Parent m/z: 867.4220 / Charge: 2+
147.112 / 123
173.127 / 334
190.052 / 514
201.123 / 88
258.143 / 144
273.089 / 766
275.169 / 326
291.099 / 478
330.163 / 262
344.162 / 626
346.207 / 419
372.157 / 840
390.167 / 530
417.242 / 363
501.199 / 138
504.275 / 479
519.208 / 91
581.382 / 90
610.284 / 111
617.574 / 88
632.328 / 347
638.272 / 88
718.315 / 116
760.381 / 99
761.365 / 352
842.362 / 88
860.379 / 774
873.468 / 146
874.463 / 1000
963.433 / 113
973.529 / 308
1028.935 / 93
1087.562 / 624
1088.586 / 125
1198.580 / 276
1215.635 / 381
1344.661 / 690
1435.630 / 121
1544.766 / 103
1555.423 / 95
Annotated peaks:
| m/z | ion |
|---|---|
| 504.275 | y5+ |
| 346.207 | y3+ |
| 417.242 | y4+ |
| 632.328 | y6+ |
| 275.169 | y2+ |
| 873.468 | y8+ |
| 258.143 | y2-NH3+ |
| 147.112 | y1+ |
| 760.381 | y7+ |
Best candidate: (carb)-M(ox)TVEQNVLQQSAAQK (confidence 0.98)
Error: -6.9 ppm; Organism: Homo sapiens; Measured neutral mass: 1732.829 Da; Stretches of unproven order: M1-V7

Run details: The origin of the sample is Homo sapiens. Digestion enzyme: trypsin. Note that fragmentation was by HCD.